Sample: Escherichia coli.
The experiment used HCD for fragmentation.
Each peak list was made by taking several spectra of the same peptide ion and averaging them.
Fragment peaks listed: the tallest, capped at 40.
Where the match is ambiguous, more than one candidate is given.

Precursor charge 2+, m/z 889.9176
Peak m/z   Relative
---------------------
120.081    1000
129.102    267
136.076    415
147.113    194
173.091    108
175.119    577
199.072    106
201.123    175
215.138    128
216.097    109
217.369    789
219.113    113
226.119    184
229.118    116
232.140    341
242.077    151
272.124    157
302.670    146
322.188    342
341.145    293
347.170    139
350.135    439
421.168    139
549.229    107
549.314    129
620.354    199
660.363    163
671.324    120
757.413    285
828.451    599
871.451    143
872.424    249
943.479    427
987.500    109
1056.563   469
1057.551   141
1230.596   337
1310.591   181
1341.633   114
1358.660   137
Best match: SDFAQM[+43.0058]LDAHANFLR
Estimated confidence: very high, 99%
Elemental formula: C77H115N23O24S | Calculated mass: 1777.8206 Da | Share of listed intensity explained: 56% | Protein match: Peptidoglycan-associated lipoprotein (pal, P0A912) | Residues: 82-96 | Organism: Escherichia coli | Residues whose order the peaks leave open: S1-F3, N12-L14
Assigned peaks:
120.081	immonium F
828.451	y7
175.119	y1
1056.563	y9
350.135	b3
943.479	y8
1230.596	y10
757.413	y6
620.354	y5
201.123	internal-LD-28
1057.551	y9 isotope
347.170	internal-FAQ
421.168	b4
1358.660	y11
549.314	y4
671.324	y11-17^2+
229.118	internal-LD
1341.633	y11-17
219.113	internal-FA
549.229	b5